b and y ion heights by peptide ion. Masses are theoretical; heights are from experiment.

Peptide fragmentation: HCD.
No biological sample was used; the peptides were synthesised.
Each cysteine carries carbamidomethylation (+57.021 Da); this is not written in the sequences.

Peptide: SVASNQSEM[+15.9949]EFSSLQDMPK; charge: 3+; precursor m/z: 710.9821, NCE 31
```text
147.113 -- 59.77 (y1)
187.108 -- 48.95 (b2)
244.166 -- 100.00 (y2)
345.177 -- 9.04 (b4)
375.206 -- 18.70 (y3)
409.707 -- 0.97 (y7(2+))
459.220 -- 10.38 (b5)
490.233 -- 15.20 (y4)
526.758 -- 2.80 (y9(2+))
587.278 -- 8.25 (b6)
618.292 -- 16.65 (y5)
664.797 -- 0.91 (y11(2+))
674.310 -- 1.84 (b7)
731.376 -- 13.78 (y6)
803.353 -- 1.67 (b8)
818.408 -- 32.71 (y7)
905.440 -- 47.75 (y8)
937.401 -- 0.39 (y16(2+))
950.388 -- 2.57 (b9)
1052.508 -- 24.72 (y9)
1079.431 -- 12.10 (b10)
1181.551 -- 7.14 (y10)
1226.499 -- 1.00 (b11)
1544.661 -- 3.82 (y13)
1672.719 -- 0.86 (y14)
```

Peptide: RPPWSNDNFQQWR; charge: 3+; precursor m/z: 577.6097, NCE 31
```text
127.584 -- 1.14 (b2(2+))
175.119 -- 91.70 (y1)
245.132 -- 3.98 (y3(2+))
254.161 -- 52.34 (b2)
269.150 -- 15.53 (b4(2+))
309.161 -- 5.33 (y4(2+))
351.214 -- 9.52 (b3)
361.198 -- 37.16 (y2)
382.696 -- 7.79 (y5(2+))
427.201 -- 6.03 (b7(2+))
484.223 -- 12.96 (b8(2+))
489.257 -- 70.90 (y3)
537.293 -- 30.44 (b4)
557.757 -- 28.34 (b9(2+))
617.315 -- 100.00 (y4)
621.786 -- 5.42 (b10(2+))
624.325 -- 30.74 (b5)
738.368 -- 20.65 (b6)
764.384 -- 44.78 (y5)
853.395 -- 31.03 (b7)
878.427 -- 15.08 (y6)
967.438 -- 27.83 (b8)
993.454 -- 1.69 (y7)
1107.497 -- 2.07 (y8)
1114.506 -- 5.42 (b9)
1242.565 -- 0.48 (b10)
```

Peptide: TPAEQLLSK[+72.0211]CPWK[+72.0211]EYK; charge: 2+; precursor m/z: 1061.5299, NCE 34
```text
147.113 -- 19.67 (y1)
199.108 -- 30.40 (b2)
270.145 -- 38.84 (b3)
310.176 -- 21.66 (y2)
399.187 -- 33.69 (b4)
439.219 -- 14.23 (y3)
527.246 -- 39.62 (b5)
639.335 -- 36.94 (y4)
640.330 -- 31.30 (b6)
641.810 -- 25.32 (y8(2+))
825.414 -- 12.77 (y5)
922.467 -- 100.00 (y6)
```

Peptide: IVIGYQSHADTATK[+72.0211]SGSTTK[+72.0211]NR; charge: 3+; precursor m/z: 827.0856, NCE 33
```text
175.119 -- 16.72 (y1)
213.160 -- 40.19 (b2)
289.162 -- 7.80 (y2)
326.244 -- 3.20 (b3)
489.278 -- 7.15 (y3)
590.326 -- 14.76 (y4)
691.373 -- 16.60 (y5)
778.405 -- 22.81 (y6)
835.427 -- 65.62 (y7)
859.919 -- 11.40 (y15(2+))
922.459 -- 100.00 (y8)
969.515 -- 5.91 (b9)
1077.506 -- 13.85 (y19(2+))
1084.542 -- 8.01 (b10)
1122.575 -- 25.46 (y9)
1134.049 -- 26.78 (y20(2+))
1183.583 -- 4.12 (y21(2+))
1185.590 -- 5.50 (b11)
1223.623 -- 19.04 (y10)
1256.627 -- 6.81 (b12)
1294.660 -- 5.56 (y11)
1357.675 -- 9.50 (b13)
1395.707 -- 5.77 (y12)
1510.734 -- 10.55 (y13)
1581.771 -- 7.98 (y14)
```

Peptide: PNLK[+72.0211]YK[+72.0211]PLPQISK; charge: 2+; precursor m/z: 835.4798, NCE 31
```text
147.113 -- 39.16 (y1)
212.103 -- 84.77 (b2)
234.145 -- 33.47 (y2)
325.187 -- 66.21 (b3)
347.229 -- 15.58 (y3)
444.745 -- 4.13 (b6(2+))
475.287 -- 7.29 (y4)
491.800 -- 1.41 (y8(2+))
493.271 -- 1.91 (b7(2+))
525.303 -- 46.75 (b4)
572.340 -- 100.00 (y5)
573.332 -- 15.39 (y9(2+))
673.390 -- 6.57 (y10(2+))
685.424 -- 12.63 (y6)
688.366 -- 21.42 (b5)
782.477 -- 96.68 (y7)
888.483 -- 18.35 (b6)
982.593 -- 24.55 (y8)
985.535 -- 3.31 (b7)
1098.619 -- 10.44 (b8)
1145.656 -- 28.91 (y9)
1195.672 -- 1.13 (b9)
1323.731 -- 3.10 (b10)
1345.773 -- 14.51 (y10)
1436.815 -- 1.53 (b11)
1458.857 -- 9.16 (y11)
1572.900 -- 5.80 (y12)
```

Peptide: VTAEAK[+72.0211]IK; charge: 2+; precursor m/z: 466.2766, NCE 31
```text
147.113 -- 100.00 (y1)
201.123 -- 72.07 (b2)
260.197 -- 6.72 (y2)
272.160 -- 5.03 (b3)
366.219 -- 2.75 (y6(2+))
401.203 -- 1.24 (b4)
416.742 -- 2.26 (y7(2+))
460.313 -- 13.23 (y3)
472.240 -- 12.00 (b5)
531.350 -- 22.01 (y4)
660.393 -- 21.96 (y5)
731.430 -- 71.97 (y6)
785.440 -- 0.98 (b7)
832.477 -- 31.62 (y7)
```

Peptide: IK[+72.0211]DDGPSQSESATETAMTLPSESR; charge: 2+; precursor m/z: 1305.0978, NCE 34
```text
175.119 -- 12.06 (y1)
262.151 -- 18.08 (y2)
314.207 -- 9.82 (b2)
429.234 -- 6.89 (b3)
575.278 -- 100.00 (y5)
688.362 -- 26.71 (y6)
789.410 -- 20.86 (y7)
920.451 -- 16.77 (y8)
991.488 -- 13.16 (y9)
1092.535 -- 20.45 (y10)
1322.626 -- 16.58 (y12)
1393.663 -- 9.01 (y13)
1480.695 -- 16.37 (y14)
1696.769 -- 14.60 (y16)
```

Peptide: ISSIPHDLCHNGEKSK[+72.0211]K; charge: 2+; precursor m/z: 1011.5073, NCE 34
```text
147.113 -- 48.95 (y1)
201.123 -- 23.69 (b2)
288.155 -- 35.47 (b3)
347.229 -- 100.00 (y2)
434.261 -- 66.99 (y3)
691.398 -- 50.68 (y5)
748.420 -- 80.27 (y6)
```

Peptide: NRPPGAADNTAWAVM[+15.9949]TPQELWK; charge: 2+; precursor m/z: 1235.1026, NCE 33
```text
147.113 -- 21.51 (y1)
271.151 -- 36.87 (b2)
333.192 -- 58.94 (y2)
446.276 -- 36.55 (y3)
575.319 -- 17.40 (y4)
661.815 -- 37.77 (b13(2+))
779.379 -- 54.64 (b8)
800.430 -- 100.00 (y6)
994.470 -- 17.53 (b10)
1065.507 -- 35.25 (b11)
1251.587 -- 43.77 (b12)
1322.624 -- 45.36 (b13)
1421.692 -- 61.43 (b14)
```

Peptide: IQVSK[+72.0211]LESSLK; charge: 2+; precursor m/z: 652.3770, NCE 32
```text
147.113 -- 28.25 (y1)
242.150 -- 100.00 (b2)
260.197 -- 6.50 (y2)
341.218 -- 8.33 (b3)
347.229 -- 4.69 (y3)
434.261 -- 15.48 (y4)
435.750 -- 1.26 (b7(2+))
438.755 -- 1.90 (y7(2+))
482.271 -- 13.53 (y8(2+))
522.782 -- 2.00 (b9(2+))
563.304 -- 18.21 (y5)
595.835 -- 3.67 (y10(2+))
628.366 -- 0.34 (b5)
676.388 -- 13.76 (y6)
870.493 -- 10.08 (b7)
876.504 -- 5.88 (y7)
963.536 -- 37.99 (y8)
1044.557 -- 0.88 (b9)
1062.604 -- 64.40 (y9)
1190.663 -- 3.32 (y10)
```

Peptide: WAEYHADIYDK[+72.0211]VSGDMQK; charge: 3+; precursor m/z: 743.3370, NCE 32
```text
136.075 -- 72.41 (imm. Y)
147.113 -- 35.33 (y1)
258.124 -- 10.18 (b2)
275.171 -- 15.98 (y2)
333.150 -- 1.63 (y6(2+))
344.148 -- 0.37 (b5(2+))
382.684 -- 1.73 (y7(2+))
406.212 -- 24.32 (y3)
482.742 -- 4.42 (y8(2+))
521.239 -- 8.20 (y4)
540.255 -- 8.30 (y9(2+))
575.254 -- 1.03 (b9(2+))
578.260 -- 31.54 (y5)
665.292 -- 100.00 (y6)
678.329 -- 6.53 (y11(2+))
687.289 -- 11.18 (b5)
735.843 -- 10.28 (y12(2+))
758.326 -- 2.06 (b6)
764.361 -- 47.27 (y7)
873.353 -- 8.47 (b7)
921.422 -- 4.13 (y15(2+))
964.477 -- 7.58 (y8)
985.944 -- 1.41 (y16(2+))
986.437 -- 6.37 (b8)
1021.462 -- 0.87 (y17(2+))
1041.449 -- 1.24 (b17(2+))
1079.504 -- 7.34 (y9)
1149.500 -- 5.79 (b9)
1264.527 -- 10.42 (b10)
1355.651 -- 0.77 (y11)
1541.715 -- 0.59 (y13)
```

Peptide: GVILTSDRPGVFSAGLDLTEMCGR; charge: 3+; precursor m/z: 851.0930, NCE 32
```text
157.097 -- 40.60 (b2)
175.119 -- 46.73 (y1)
232.140 -- 19.41 (y2)
270.181 -- 99.71 (b3)
383.265 -- 6.13 (b4)
392.171 -- 34.16 (y3)
484.313 -- 6.48 (b5)
523.212 -- 36.55 (y4)
548.311 -- 4.47 (b11(2+))
571.345 -- 10.14 (b6)
652.254 -- 41.28 (y5)
686.372 -- 1.68 (b7)
753.302 -- 72.02 (y6)
842.473 -- 43.58 (b8)
855.403 -- 5.86 (y16(2+))
866.386 -- 69.24 (y7)
933.453 -- 24.11 (y17(2+))
981.413 -- 60.60 (y8)
990.967 -- 11.08 (y18(2+))
996.547 -- 6.85 (b10)
1034.483 -- 48.93 (y19(2+))
1080.554 -- 2.64 (b21(2+))
1085.007 -- 100.00 (y20(2+))
1095.616 -- 15.66 (b11)
1141.549 -- 46.70 (y21(2+))
1151.518 -- 55.57 (y10)
1198.091 -- 10.68 (y22(2+))
1222.555 -- 8.15 (y11)
1242.684 -- 2.81 (b12)
1247.625 -- 3.05 (y23(2+))
1309.588 -- 5.00 (y12)
1329.716 -- 1.17 (b13)
1400.753 -- 9.00 (b14)
1457.775 -- 12.46 (b15)
1798.970 -- 2.22 (b18)
```

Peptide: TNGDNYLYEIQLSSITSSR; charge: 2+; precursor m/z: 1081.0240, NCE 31
```text
175.119 -- 29.27 (y1)
216.098 -- 16.88 (b2)
262.151 -- 9.71 (y2)
273.119 -- 8.22 (b3)
349.183 -- 15.84 (y3)
388.146 -- 8.97 (b4)
450.231 -- 47.63 (y4)
502.189 -- 8.14 (b5)
546.306 -- 0.33 (y10(2+))
563.315 -- 14.75 (y5)
650.347 -- 27.00 (y6)
665.253 -- 19.92 (b6)
737.379 -- 56.20 (y7)
778.337 -- 10.96 (b7)
830.433 -- 3.72 (y14(2+))
850.463 -- 48.90 (y8)
887.455 -- 0.38 (y15(2+))
941.400 -- 6.76 (b8)
978.521 -- 79.44 (y9)
1070.443 -- 7.69 (b9)
1091.605 -- 57.32 (y10)
1183.527 -- 4.55 (b10)
1220.648 -- 66.11 (y11)
1311.585 -- 6.52 (b11)
1383.711 -- 100.00 (y12)
1424.669 -- 4.72 (b12)
1496.796 -- 46.95 (y13)
1511.701 -- 1.02 (b13)
1659.859 -- 10.96 (y14)
1711.817 -- 0.84 (b15)
1945.950 -- 0.80 (y17)
```